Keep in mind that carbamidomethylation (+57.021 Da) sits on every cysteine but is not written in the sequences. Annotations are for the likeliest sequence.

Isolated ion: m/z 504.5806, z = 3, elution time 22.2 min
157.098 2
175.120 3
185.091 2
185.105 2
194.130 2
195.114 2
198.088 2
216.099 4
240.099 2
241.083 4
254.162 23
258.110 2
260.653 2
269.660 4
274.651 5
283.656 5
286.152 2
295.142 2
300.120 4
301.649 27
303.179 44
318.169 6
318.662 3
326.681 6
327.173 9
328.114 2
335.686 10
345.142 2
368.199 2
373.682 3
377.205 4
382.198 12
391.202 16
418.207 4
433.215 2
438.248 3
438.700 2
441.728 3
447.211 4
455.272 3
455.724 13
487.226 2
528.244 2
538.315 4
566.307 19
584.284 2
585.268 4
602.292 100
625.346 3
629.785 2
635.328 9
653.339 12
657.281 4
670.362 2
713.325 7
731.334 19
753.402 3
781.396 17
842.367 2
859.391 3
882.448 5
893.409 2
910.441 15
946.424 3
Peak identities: 175.120 = y1 +R, 303.179 = y2 +Q, 418.207 = y3 +D, 602.292 = y5 +PS, 301.649 = y5++, 731.334 = y6 +E, 859.391 = y7 +Q, 946.424 = y8 +S, 629.785 = y11++ +PSQ, 254.162 = b2 +PR, 438.248 = b4 +PS, 566.307 = b5 +Q, 283.656 = b5++, 653.339 = b6 +S, 327.173 = b6++, 781.396 = b7 +Q, 391.202 = b7++, 910.441 = b8 +E, 455.724 = b8++, 286.152 = y2-NH3, 487.226 = y4-H2O, 584.284 = y5-H2O, 585.268 = y5-NH3, 713.325 = y6-H2O, 842.367 = y7-NH3, 274.651 = b5-H2O++, 635.328 = b6-H2O, 318.169 = b6-H2O++, 318.662 = b6-NH3++, 382.198 = b7-H2O++, 893.409 = b8-NH3, 447.211 = b8-NH3++, 538.315 = a5, 625.346 = a6, 753.402 = a7, 882.448 = a8, 157.098 = int(PS-CO), 185.091 = int(PS), 198.088 = int(SQ-H2O), 216.099 = int(SQ), 240.099 = int(QE-H2O), 258.110 = int(QE), 300.120 = int(PSD), 345.142 = int(SQE), 528.244 = int(PSQSQ), 657.281 = int(PSQSQE)
Ranking:
- PRPSQSQEPSDQR | secure, 99%
Modified residues: none | Monoisotopic mass: 1510.7124 Da | Share of listed intensity explained: 89% | Cleavages seen: 9 of 12 | Protein: 1-aminocyclopropane-1-carboxylate synthase-like protein 1 (ACCS, Q96QU6) | Position in protein: 488-500 | Protein's organism: Homo sapiens | Neutral mass: 1510.720 Da | Order not fixed by the main ion series: P1-R2, P3-S4, P9-S10

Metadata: The sample was sourced from Homo sapiens. Fragmentation used: HCD.